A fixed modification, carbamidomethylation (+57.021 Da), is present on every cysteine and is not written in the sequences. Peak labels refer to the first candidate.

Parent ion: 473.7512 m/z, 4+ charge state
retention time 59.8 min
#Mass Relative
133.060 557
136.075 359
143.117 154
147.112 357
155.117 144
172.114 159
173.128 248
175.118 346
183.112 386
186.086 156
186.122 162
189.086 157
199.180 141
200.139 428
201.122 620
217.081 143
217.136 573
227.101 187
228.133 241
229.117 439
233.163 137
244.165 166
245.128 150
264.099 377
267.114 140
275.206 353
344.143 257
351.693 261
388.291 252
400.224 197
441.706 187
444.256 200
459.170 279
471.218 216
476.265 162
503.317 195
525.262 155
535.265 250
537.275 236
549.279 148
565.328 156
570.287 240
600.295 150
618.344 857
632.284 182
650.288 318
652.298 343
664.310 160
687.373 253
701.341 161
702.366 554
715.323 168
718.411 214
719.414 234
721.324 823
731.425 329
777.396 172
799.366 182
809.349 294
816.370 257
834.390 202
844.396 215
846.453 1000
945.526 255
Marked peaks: {"y1 +K": 147.112, "y2 +K": 275.206, "y3 +I": 388.291, "y4 +D": 503.317, "y5 +D": 618.344, "y6 +I": 731.425, "y7 +D": 846.453, "y8 +V": 945.526, "b2 +ID": 229.117, "a2": 201.122, "internal DID": 344.143, "internal DIDD": 459.170}
Call: IDTGKETTTVDIDDIKK
Match probability: 99%
Calculated mass: 1890.9786 Da
Precursor mass error: -1.5 ppm
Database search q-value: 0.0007
Source protein: Ig-like domain-containing protein (MEDL_43447, A0A8S3T9S1)
Neutral mass: 1890.976 Da
Residues the ladder does not order: I1-D2, T3-T9

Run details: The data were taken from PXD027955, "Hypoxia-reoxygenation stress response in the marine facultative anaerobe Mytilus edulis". The analysed material came from Mytilus edulis. Experimental condition: material: digestive gland mitochondria; extract: phosphoprotein enrichment; treatment: normoxic control. The proteins were cleaved with trypsin. Acquisition instrument: Q Exactive.